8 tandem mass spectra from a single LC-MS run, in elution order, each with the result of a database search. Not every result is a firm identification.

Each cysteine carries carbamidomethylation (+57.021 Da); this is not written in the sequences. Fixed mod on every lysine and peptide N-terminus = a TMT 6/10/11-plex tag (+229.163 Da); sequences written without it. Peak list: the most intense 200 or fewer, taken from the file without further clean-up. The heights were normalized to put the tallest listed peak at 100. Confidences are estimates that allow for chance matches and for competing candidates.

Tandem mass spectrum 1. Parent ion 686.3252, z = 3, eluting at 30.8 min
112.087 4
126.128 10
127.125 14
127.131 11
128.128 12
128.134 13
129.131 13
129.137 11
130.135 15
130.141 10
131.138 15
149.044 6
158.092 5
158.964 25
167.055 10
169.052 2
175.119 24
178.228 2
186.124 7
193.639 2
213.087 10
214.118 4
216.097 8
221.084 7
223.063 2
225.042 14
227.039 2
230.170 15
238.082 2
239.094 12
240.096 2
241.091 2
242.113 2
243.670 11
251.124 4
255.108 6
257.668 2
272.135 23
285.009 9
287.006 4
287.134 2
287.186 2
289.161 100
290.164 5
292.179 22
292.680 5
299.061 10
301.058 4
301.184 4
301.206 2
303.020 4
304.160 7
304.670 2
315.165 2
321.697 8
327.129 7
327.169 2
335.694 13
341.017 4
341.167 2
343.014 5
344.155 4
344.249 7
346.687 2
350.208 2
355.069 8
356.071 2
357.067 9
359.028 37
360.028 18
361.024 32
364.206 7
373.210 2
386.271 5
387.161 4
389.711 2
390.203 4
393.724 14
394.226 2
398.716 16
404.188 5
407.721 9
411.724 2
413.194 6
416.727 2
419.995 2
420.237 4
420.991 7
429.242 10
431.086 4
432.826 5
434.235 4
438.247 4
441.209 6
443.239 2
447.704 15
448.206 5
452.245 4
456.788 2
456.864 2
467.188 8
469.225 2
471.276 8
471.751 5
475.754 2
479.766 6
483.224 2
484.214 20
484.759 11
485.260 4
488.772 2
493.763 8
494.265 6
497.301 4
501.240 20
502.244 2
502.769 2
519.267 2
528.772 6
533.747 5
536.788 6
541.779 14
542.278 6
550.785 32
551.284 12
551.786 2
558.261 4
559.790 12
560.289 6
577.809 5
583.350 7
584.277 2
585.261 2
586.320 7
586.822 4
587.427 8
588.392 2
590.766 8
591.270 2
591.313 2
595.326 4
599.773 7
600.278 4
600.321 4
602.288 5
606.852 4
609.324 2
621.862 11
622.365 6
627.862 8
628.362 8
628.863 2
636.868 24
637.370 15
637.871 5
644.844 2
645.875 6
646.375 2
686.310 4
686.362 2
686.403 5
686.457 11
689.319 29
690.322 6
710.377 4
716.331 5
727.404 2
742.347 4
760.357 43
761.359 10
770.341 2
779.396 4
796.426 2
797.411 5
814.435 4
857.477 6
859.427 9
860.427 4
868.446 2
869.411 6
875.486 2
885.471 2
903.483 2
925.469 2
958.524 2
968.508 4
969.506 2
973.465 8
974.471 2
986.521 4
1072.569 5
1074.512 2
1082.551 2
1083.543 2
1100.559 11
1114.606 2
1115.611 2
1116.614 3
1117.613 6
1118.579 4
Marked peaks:
289.16  y2
760.36  y7
550.79  b9-H3PO4++
689.32  y6
175.12  y1
272.14  y2-NH3
292.18  b3-H3PO4++
484.21  y4-NH3
501.24  y4
131.14  reporter ion
130.14  reporter ion
447.70  b6-H2O++
230.17  whole tag
127.13  reporter ion
129.13  reporter ion
335.69  b4-H3PO4++
128.13  reporter ion
128.13  reporter ion
551.28  b9-H3PO4++ iso1
129.14  reporter ion
127.13  reporter ion
1100.56  b9-H3PO4
761.36  y7 iso1
130.14  reporter ion
213.09  int PD
126.13  reporter ion
859.43  y8
407.72  b6-H3PO4++
590.77  b9-H2O++
216.10  int TN
973.47  y9
493.76  b8-H3PO4++
364.21  b5-H3PO4++
599.77  b9++
327.13  int PDN
186.12  int NV-CO
583.35  b3-H3PO4
690.32  y6 iso1
494.27  b8-H3PO4++ iso1
413.19  b5++
533.75  b8-H2O++
602.29  y5
158.09  y1-NH3
386.27  b1
290.16  y2 iso1
292.68  b3-H3PO4++ iso1
404.19  y3
448.21  b6-H2O++ iso1
214.12  int NV
814.44  b6-H3PO4
600.32  b10-H3PO4++
860.43  y8 iso1
387.16  y3-NH3
986.52  b8-H3PO4
497.30  b2-NH3
112.09  imm. R-NH3
742.35  y7-H2O
251.12  y4++
600.28  b9++ iso1
257.67  b2++
341.17  b3++
591.27  b9-H2O++ iso1
551.79  b9-H3PO4++ iso2
885.47  b7-H3PO4
1074.51  y10
193.64  b1++
585.26  y5-NH3
315.17  int TNV
443.24  b7-H3PO4++
502.24  y4 iso1
974.47  y9 iso1
584.28  y5-H2O
287.13  int ATN
727.40  b5-H3PO4
Sequence: RQS(ph)SGSATNVASTPDNR, 90% / RQSS(ph)GSATNVASTPDNR, 10%
Bonds covered: 14 of 16
Protein: CLIP-associating protein 1 (CLASP1, Q7Z460)

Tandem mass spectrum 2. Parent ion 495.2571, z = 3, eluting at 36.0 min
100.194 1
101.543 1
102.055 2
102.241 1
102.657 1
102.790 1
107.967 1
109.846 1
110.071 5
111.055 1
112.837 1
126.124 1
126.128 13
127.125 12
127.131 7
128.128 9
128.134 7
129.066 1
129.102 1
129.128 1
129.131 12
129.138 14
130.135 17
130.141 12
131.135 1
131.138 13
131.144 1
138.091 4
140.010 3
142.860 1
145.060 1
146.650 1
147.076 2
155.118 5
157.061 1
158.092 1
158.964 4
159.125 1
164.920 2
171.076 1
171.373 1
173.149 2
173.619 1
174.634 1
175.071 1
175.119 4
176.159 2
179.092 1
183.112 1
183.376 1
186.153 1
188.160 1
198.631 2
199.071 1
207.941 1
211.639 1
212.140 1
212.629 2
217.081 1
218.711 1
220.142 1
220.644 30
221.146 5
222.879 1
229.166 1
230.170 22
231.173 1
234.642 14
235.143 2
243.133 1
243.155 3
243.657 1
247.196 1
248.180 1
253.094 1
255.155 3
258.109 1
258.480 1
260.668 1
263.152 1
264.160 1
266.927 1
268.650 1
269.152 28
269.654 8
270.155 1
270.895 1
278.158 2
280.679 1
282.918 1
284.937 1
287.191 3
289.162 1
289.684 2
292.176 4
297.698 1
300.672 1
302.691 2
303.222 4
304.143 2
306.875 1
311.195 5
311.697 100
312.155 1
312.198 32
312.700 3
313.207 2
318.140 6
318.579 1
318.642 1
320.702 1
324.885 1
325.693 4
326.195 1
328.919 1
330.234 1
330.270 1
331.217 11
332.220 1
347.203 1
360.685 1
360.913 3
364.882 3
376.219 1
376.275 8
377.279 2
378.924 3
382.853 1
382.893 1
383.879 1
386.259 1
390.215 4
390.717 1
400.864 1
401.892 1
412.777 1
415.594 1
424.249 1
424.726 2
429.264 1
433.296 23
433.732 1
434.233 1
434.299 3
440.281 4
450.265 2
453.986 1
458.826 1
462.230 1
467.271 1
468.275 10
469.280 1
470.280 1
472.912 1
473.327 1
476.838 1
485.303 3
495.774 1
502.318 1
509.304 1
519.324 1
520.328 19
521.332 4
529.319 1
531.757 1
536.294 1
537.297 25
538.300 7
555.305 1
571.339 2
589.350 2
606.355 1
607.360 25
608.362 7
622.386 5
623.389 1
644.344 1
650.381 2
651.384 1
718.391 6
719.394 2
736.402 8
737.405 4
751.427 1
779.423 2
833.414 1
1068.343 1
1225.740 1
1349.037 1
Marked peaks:
269.15  b3-H3PO4++
537.30  b3-H3PO4
607.36  y4
433.30  y2
230.17  whole tag
520.33  y3
130.14  reporter ion
129.14  reporter ion
234.64  b2++
126.13  reporter ion
131.14  reporter ion
129.13  reporter ion
130.14  reporter ion
127.13  reporter ion
331.22  b1
468.28  b2
128.13  reporter ion
376.28  y1
736.40  y5
269.65  b3-H3PO4++ iso1
127.13  reporter ion
538.30  b3-H3PO4 iso1
128.13  reporter ion
608.36  y4 iso1
718.39  y5-H2O
318.14  b3++
110.07  imm. H
521.33  y3 iso1
390.22  b5-H3PO4++
737.41  y5 iso1
303.22  a1
325.69  b4-H3PO4++
440.28  a2
434.30  y2 iso1
102.06  imm. E
650.38  b4-H3PO4
719.39  y5-H2O iso1
779.42  b5-H3PO4
589.35  y4-H2O
235.14  b2++ iso1
450.27  b2-H2O
147.08  int SS-CO
377.28  y1 iso1
270.16  b3-H3PO4++ iso2
231.17  whole tag iso1
326.20  b4-H3PO4++ iso1
332.22  b1 iso1
157.06  int SS-H2O
469.28  b2 iso1
502.32  y3-H2O
199.07  int ES-H2O
390.72  b5-H3PO4++ iso1
651.38  b4-H3PO4 iso1
131.14  reporter ion
243.13  int IE
434.23  b6-H3PO4++ iso1
318.64  b3++ iso1
433.73  b6-H3PO4++
260.67  y3++
470.28  b2 iso2
217.08  int ES
129.13  reporter ion
131.14  reporter ion
145.06  int SG
126.12  reporter ion
175.07  int SS
Sequence: THS(ph)IESSGK, 99%
Bonds covered: 8 of 8
Protein: Dual specificity mitogen-activated protein kinase kinase 4 (MAP2K4, P45985)
Further peaks fit a co-eluting peptide: ALDDTAR, 2+, precursor 495.77. Ions: y1 175.12, y3 347.20, y4 462.23, b3 529.32, b4 644.34

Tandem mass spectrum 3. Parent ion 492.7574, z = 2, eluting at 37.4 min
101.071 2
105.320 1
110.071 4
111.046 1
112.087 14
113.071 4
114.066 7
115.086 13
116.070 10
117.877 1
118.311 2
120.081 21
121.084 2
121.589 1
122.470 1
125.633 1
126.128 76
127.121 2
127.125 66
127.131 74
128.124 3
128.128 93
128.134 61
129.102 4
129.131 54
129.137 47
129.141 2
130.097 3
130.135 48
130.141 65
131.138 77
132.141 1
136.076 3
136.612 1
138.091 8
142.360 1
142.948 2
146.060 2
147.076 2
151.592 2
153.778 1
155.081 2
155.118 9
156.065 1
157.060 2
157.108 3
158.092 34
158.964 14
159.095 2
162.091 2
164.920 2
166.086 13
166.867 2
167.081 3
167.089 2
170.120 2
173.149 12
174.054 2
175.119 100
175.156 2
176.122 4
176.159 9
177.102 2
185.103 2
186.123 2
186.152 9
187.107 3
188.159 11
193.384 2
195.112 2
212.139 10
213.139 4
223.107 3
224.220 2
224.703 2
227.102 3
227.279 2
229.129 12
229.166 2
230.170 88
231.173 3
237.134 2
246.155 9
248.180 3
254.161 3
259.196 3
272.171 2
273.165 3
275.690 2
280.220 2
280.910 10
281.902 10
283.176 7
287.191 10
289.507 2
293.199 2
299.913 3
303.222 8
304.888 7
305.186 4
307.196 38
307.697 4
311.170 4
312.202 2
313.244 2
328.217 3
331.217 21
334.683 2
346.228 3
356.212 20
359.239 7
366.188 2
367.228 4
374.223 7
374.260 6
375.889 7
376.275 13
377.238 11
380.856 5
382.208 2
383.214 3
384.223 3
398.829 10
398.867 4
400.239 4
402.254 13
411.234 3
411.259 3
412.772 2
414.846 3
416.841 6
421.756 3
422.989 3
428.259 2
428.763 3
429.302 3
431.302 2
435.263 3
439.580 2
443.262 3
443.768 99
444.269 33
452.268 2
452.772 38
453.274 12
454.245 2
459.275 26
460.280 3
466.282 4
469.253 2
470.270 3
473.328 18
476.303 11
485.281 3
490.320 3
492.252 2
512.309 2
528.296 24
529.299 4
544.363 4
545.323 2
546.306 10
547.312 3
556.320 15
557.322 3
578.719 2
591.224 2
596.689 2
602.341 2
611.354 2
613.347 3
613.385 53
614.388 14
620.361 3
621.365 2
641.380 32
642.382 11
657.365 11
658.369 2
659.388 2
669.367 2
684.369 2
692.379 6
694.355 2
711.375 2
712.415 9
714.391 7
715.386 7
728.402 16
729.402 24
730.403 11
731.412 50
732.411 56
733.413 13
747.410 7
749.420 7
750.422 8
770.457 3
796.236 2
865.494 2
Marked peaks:
175.12  y1
443.77  p-H3PO4++
128.13  reporter ion
230.17  whole tag
131.14  reporter ion
126.13  reporter ion
127.13  reporter ion
127.13  reporter ion
130.14  reporter ion
128.13  reporter ion
129.13  reporter ion
130.14  reporter ion
129.14  reporter ion
158.09  y1-NH3
444.27  p-H3PO4++ iso1
641.38  b5-H3PO4
459.28  b3
528.30  b4-H3PO4
331.22  b1
556.32  y6-H3PO4
112.09  imm. R-NH3
402.25  b2
229.13  y2-NH3
642.38  b5-H3PO4 iso1
712.42  b6-H3PO4
246.16  y2
303.22  a1
359.24  y3
374.26  a2
529.30  b4-H3PO4 iso1
176.12  y1 iso1
460.28  b3 iso1
128.12  reporter ion
231.17  whole tag iso1
157.11  y1-H2O
557.32  y6-H3PO4 iso1
485.28  y5-H3PO4
127.12  reporter ion
129.14  reporter ion
428.26  y4-H3PO4
159.10  y1-NH3 iso1
132.14  reporter ion iso1
Sequence: TAGS(ph)IAR, 99%
Bonds covered: 6 of 6
Protein: Pleckstrin homology domain-containing family H member 3 (PLEKHH3, Q7Z736)

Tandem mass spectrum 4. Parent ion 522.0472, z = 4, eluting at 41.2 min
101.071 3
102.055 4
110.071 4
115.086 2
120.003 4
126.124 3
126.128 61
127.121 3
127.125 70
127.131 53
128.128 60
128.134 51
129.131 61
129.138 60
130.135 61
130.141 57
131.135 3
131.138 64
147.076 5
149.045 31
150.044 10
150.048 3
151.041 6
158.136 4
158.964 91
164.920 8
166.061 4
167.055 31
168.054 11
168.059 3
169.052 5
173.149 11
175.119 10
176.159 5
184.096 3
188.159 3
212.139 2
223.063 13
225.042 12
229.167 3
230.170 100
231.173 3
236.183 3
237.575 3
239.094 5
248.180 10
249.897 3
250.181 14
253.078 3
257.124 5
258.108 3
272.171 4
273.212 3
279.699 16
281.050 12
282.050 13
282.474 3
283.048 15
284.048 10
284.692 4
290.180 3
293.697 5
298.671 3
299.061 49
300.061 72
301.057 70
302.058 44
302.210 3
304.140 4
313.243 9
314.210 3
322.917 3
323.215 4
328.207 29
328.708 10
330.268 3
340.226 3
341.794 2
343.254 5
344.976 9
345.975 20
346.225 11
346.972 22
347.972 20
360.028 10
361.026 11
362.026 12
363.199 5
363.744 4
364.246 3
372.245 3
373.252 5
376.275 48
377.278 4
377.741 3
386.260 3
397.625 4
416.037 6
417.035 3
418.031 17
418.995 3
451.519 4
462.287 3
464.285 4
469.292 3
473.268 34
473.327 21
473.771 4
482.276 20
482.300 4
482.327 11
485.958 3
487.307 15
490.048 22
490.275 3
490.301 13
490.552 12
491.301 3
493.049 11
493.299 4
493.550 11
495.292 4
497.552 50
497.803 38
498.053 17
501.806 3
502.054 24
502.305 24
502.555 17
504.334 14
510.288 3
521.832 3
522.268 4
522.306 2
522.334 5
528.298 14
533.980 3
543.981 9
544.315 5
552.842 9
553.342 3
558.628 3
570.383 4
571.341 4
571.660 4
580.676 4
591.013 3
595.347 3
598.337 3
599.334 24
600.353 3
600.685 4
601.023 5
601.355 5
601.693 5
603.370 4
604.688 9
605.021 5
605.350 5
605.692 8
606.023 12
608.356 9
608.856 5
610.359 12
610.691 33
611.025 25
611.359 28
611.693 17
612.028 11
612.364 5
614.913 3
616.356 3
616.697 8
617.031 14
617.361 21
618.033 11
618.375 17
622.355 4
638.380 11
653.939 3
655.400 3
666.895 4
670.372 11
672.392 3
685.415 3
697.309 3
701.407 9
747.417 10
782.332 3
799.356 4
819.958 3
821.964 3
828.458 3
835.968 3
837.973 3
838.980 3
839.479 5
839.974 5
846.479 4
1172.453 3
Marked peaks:
230.17  whole tag
127.13  reporter ion
131.14  reporter ion
129.13  reporter ion
126.13  reporter ion
130.14  reporter ion
128.13  reporter ion
129.14  reporter ion
130.14  reporter ion
127.13  reporter ion
128.13  reporter ion
497.55  p-H3PO4++++
376.28  y1
497.80  p-H3PO4++++ iso1
328.21  b4-H3PO4++
617.36  y6++
498.05  p-H3PO4++++ iso2
618.38  y3
487.31  y2-NH3
250.18  b2++
504.33  y2
482.33  b2-NH3
747.42  y4
328.71  b4-H3PO4++ iso1
552.84  y5++
608.36  y6-H2O++
701.41  y8-H3PO4++
343.25  b1
293.70  b3++
608.86  y6-H2O++ iso1
666.90  y7++
284.69  b3-H2O++
377.28  y1 iso1
102.06  imm. E
126.12  reporter ion
101.07  imm. Q
553.34  y5++ iso1
131.14  reporter ion
655.40  b4-H3PO4
231.17  whole tag iso1
685.42  b8-H3PO4++
377.74  b5-H3PO4++
127.12  reporter ion
Sequence: IRSS(ph)VEKENQK, 65% / IRS(ph)SVEKENQK, 35%
Protein: Peptidyl-prolyl cis-trans isomerase G (PPIG, Q13427)

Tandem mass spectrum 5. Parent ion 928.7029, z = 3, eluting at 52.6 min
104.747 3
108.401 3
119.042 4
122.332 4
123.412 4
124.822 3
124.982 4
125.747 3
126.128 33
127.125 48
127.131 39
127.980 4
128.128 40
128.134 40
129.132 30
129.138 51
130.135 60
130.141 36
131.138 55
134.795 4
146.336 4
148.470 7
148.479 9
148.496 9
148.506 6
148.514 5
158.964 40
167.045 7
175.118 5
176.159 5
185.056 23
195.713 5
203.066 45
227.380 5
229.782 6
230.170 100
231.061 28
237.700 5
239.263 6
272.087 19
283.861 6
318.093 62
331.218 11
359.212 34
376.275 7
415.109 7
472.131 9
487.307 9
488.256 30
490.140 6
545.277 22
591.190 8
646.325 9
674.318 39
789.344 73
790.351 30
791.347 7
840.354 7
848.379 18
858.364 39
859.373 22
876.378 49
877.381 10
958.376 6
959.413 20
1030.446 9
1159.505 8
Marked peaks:
230.17  whole tag
789.34  b5
318.09  y3-H3PO4
130.14  reporter ion
131.14  reporter ion
129.14  reporter ion
876.38  b6
127.13  reporter ion
203.07  y2-H3PO4
128.13  reporter ion
128.13  reporter ion
858.36  b6-H2O
674.32  b4
127.13  reporter ion
130.14  reporter ion
359.21  b1
126.13  reporter ion
790.35  b5 iso1
488.26  b2
129.13  reporter ion
231.06  int DD
545.28  b3
859.37  b6-H2O iso1
959.41  b7-CH4SO
848.38  a6
331.22  a1
877.38  b6 iso1
646.33  a4
1030.45  b8-CH4SO
487.31  int EK
591.19  y6-H3PO4
791.35  b5 iso2
490.14  y5-H3PO4
Sequence: EEGEDSM(ox)AQEEKEETGDDS(ph)D, 98%
Bonds covered: 6 of 19
Protein: WD repeat-containing protein 55 (WDR55, Q9H6Y2)

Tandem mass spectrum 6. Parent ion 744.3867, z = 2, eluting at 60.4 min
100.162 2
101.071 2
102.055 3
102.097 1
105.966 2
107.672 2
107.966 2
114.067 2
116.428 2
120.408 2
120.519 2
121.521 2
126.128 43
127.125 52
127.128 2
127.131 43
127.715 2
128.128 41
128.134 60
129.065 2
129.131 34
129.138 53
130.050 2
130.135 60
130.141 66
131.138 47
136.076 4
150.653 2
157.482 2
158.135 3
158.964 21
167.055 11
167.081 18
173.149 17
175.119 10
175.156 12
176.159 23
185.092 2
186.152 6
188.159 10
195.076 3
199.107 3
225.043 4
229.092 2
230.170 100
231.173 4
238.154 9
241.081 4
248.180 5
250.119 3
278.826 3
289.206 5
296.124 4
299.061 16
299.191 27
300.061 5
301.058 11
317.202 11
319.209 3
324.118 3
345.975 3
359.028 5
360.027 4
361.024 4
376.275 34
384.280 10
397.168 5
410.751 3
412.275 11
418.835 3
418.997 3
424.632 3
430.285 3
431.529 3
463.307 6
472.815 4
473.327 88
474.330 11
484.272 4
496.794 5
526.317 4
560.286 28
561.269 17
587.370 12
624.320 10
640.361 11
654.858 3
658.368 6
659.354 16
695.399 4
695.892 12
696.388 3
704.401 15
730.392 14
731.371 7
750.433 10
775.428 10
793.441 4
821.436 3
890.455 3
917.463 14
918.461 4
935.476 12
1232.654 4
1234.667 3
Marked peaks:
230.17  whole tag
473.33  y2
130.14  reporter ion
130.14  reporter ion
128.13  reporter ion
129.14  reporter ion
127.13  reporter ion
131.14  reporter ion
126.13  reporter ion
127.13  reporter ion
128.13  reporter ion
376.28  y1
129.13  reporter ion
917.46  b6-H3PO4
587.37  y3
640.36  b4-H3PO4
474.33  y2 iso1
412.28  b2-H3PO4
750.43  y4
397.17  b1
526.32  b3-H3PO4
136.08  imm. Y
695.40  p-H3PO4++
231.17  whole tag iso1
918.46  b6-H3PO4 iso1
127.13  reporter ion
Sequence: S(ph)INNYNPK, 99%
Bonds covered: 5 of 7
Protein: YTH domain-containing family protein 2 (YTHDF2, Q9Y5A9)

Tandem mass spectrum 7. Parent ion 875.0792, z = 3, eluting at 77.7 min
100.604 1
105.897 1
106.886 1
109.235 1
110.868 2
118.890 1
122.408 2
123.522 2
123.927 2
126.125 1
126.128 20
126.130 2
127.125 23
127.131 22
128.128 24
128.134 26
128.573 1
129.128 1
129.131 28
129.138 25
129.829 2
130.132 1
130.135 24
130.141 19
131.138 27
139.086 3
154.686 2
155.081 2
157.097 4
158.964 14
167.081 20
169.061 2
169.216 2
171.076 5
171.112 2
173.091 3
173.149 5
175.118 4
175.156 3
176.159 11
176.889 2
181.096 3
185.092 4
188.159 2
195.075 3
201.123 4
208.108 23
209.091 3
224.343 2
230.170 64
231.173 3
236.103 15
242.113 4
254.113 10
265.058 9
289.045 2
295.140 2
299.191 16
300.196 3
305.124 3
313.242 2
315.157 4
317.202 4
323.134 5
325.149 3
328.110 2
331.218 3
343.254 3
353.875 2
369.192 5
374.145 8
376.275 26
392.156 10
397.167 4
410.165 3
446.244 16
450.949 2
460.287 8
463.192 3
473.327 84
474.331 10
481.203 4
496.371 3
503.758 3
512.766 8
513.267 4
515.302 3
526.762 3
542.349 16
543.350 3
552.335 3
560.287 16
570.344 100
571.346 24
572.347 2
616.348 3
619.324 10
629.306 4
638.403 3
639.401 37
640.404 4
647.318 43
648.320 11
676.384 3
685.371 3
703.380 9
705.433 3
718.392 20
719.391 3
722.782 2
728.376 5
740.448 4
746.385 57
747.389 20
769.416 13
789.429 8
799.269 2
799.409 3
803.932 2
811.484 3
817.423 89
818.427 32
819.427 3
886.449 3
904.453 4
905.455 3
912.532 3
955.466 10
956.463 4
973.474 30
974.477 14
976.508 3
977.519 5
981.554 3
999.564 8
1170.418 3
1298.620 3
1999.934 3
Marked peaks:
817.42  b6
473.33  y2
230.17  whole tag
746.39  b5
647.32  b4
639.40  y4-H3PO4
818.43  b6 iso1
973.47  b8-H2O
129.13  reporter ion
131.14  reporter ion
376.28  y1
128.13  reporter ion
129.14  reporter ion
128.13  reporter ion
130.14  reporter ion
127.13  reporter ion
127.13  reporter ion
747.39  b5 iso1
167.08  int SP-H2O
718.39  a5
126.13  reporter ion
130.14  reporter ion
446.24  b2
542.35  y3-H3PO4
560.29  b3
974.48  b8-H2O iso1
648.32  b4 iso1
619.32  a4
474.33  y2 iso1
265.06  int PS(ph)
999.56  y8-H3PO4
789.43  a6
728.38  b5-H2O
369.19  y4++
640.40  y4-H3PO4 iso1
740.45  y5-H3PO4
904.45  b7
185.09  int SP
201.12  int IS
157.10  int SP-CO
629.31  b4-H2O
819.43  b6 iso2
912.53  y7-H3PO4
886.45  b7-H2O
543.35  y3-H3PO4 iso1
231.17  whole tag iso1
811.48  y6-H3PO4
905.46  b7 iso1
719.39  a5 iso1
331.22  b1
799.41  b6-H2O
173.09  int TA
171.11  int VA
126.13  reporter ion
155.08  int TA-H2O
130.13  reporter ion
129.13  reporter ion
126.13  reporter ion
Sequence: TDNSVASSPS(ph)SAISTATPS(ph)PK, 40% / TDNSVASSPSS(ph)AISTATPS(ph)PK, 35% / TDNSVASS(ph)PSSAISTATPS(ph)PK, 25%
Protein: Lysine-specific demethylase 6A (KDM6A, O15550)

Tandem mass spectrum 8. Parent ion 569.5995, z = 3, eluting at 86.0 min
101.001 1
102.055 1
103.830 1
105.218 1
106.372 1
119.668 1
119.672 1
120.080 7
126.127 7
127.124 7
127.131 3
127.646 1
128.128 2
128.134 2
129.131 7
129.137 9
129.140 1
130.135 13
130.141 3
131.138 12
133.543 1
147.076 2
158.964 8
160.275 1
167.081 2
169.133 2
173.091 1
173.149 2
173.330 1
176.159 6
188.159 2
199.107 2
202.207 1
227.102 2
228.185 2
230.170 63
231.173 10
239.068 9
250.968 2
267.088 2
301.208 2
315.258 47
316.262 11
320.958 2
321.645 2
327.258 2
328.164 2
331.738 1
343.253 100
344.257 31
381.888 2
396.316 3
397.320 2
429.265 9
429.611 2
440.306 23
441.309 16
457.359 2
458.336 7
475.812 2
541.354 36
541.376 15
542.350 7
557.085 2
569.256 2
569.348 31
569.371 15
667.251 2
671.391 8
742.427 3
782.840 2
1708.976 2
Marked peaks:
230.17  whole tag
130.14  reporter ion
131.14  reporter ion
231.17  whole tag iso1
429.27  b2
129.14  reporter ion
671.39  b4
126.13  reporter ion
120.08  imm. F
127.12  reporter ion
129.13  reporter ion
542.35  b3
130.14  reporter ion
127.13  reporter ion
742.43  b5
128.13  reporter ion
128.13  reporter ion
147.08  y1
301.21  b1
129.14  reporter ion
102.06  imm. E
Sequence: AQIEAFS(ph)SSQTTQ, 30% / AQIEAFSS(ph)SQTTQ, 15% / AQIEAFSSS(ph)QTTQ, 15% / AQIEAFSSSQT(ph)TQ, 10% / anything else, 30%

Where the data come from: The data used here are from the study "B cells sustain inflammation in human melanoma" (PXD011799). Organism of origin: Homo sapiens. The study asks how melanoma-secreted factors change tumor-associated and peripheral blood B cells. EBV-immortalized B cells from melanoma patients were cultured in autologous melanoma-conditioned medium or control (mock) medium and profiled by TMT-labelled proteomics and phosphoproteomics alongside RNA-seq. SDS lysis, FASP tryptic digestion, C18 desalting, TMT 10plex labelling, pooling, off-line high-pH reversed-phase fractionation (12 fractions), TiO2 phosphopeptide enrichment; nanoLC-MS/MS on Orbitrap Fusion Lumos. Conditions of this sample: material: EBV-immortalized B cells (peripheral blood and tumor-associated); extract: TiO2 phosphopeptide enrichment; fraction: 9. Proteins were cut into peptides with trypsin. Which instrument and fragmentation? Orbitrap Fusion Lumos and HCD.